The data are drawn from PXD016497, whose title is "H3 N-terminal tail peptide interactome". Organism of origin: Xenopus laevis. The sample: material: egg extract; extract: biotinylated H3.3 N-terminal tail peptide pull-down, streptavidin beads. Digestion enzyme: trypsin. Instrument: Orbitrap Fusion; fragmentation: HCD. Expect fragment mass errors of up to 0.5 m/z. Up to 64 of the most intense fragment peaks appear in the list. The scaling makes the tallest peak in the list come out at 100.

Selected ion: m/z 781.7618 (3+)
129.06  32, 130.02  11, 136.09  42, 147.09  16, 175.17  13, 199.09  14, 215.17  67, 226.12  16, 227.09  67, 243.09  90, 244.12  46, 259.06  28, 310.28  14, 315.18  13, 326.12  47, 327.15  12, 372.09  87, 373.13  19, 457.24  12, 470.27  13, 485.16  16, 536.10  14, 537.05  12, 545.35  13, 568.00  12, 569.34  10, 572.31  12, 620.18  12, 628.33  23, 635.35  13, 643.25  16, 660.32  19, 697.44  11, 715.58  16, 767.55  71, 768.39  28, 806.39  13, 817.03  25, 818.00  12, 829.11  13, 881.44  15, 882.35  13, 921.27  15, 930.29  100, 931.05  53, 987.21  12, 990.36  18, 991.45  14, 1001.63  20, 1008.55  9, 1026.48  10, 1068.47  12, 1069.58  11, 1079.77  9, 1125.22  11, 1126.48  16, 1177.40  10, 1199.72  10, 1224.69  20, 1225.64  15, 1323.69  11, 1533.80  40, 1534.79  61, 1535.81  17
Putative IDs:
1. IEEIPEVPLVVEDKVESYKK [0.99]
Elemental formula: C107H175N23O35; Theoretical neutral mass: 2342.2621 Da; Explained intensity: 44%; Measured neutral mass: 2342.264 Da
Fragment annotation:
y1 147.09
y7 881.44
y10 1224.69
y11 1323.69
y13 1533.80
y13^2 767.55
y14^2 817.03
y16^2 930.29
b2 243.09
b3 372.09
b4 485.16
y1-H2O 129.06
a2 215.17
a4 457.24
Y immonium 136.09
b3 M+1 373.13
y10 M+1 1225.64